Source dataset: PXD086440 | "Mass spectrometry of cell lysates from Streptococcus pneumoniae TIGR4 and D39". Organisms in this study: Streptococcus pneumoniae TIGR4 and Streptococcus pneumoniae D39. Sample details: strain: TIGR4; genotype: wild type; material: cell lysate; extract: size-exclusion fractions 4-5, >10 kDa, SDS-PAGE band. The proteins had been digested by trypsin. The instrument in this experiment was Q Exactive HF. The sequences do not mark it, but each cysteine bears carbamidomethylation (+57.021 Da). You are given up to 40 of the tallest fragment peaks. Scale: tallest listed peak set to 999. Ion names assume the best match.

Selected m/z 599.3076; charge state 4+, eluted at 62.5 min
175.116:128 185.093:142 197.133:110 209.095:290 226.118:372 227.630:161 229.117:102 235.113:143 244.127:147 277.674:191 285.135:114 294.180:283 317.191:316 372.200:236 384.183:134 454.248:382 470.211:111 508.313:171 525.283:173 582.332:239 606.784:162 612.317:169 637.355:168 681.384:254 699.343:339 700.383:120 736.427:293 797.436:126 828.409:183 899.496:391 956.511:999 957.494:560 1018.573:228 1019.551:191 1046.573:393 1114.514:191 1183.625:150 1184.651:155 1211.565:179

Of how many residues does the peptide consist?
It contains 22 residues.

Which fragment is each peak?
175.12	y1
185.09	internal-PS
227.63	y4^2
285.14	internal-FH
317.19	y3
372.20	b3
384.18	internal-PSAQ
454.25	y4
470.21	y9-NH3^2
525.28	y5
582.33	b5
612.32	y6
699.34	y7
899.50	b8
1018.57	a9
1046.57	b9
1114.51	y11
1183.63	b10
1211.57	y12

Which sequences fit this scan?
  TRNPIVFAFHPSAQESSAHAAR (confidence 99%)